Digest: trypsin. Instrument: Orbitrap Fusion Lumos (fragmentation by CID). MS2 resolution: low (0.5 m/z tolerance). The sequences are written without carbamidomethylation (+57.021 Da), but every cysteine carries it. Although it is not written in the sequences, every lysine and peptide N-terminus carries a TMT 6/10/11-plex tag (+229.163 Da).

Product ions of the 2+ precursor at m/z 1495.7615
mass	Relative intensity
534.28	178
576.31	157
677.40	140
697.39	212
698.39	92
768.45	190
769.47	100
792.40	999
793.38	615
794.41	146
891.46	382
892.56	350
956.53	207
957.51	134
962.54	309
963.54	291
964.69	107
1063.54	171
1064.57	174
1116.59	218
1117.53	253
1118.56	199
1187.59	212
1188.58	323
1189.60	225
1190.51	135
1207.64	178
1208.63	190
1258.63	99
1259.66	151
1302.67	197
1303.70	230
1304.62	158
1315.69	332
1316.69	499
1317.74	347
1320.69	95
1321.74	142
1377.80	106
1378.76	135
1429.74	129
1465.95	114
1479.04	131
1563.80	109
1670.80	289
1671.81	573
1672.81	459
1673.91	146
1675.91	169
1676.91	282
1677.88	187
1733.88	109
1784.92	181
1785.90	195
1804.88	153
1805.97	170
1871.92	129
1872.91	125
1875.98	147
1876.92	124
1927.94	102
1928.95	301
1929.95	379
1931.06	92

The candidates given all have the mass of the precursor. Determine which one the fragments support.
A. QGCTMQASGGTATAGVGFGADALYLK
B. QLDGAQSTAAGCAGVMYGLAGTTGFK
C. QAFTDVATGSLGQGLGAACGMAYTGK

(C)

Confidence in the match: 0.99
Peak annotations:
- y3, 534.28
- y4, 697.39
- y5, 768.45
- y7, 956.53
- y8, 1116.59
- y9, 1187.59
- y10, 1258.63
- y11, 1315.69
- y15, 1670.80
- y18, 1927.94
- b3, 576.31
- b4, 677.40
- b5, 792.40
- b6, 891.46
- b7, 962.54
- b8, 1063.54
- b10, 1207.64
- b11, 1320.69
- b12, 1377.80
- b15, 1675.91
- b11-H2O, 1302.67
- b11-NH3, 1303.70
- y4 iso1, 698.39
- y5 iso1, 769.47
- b5 iso1, 793.38
- y7 iso1, 957.51
- b11-NH3 iso1, 1304.62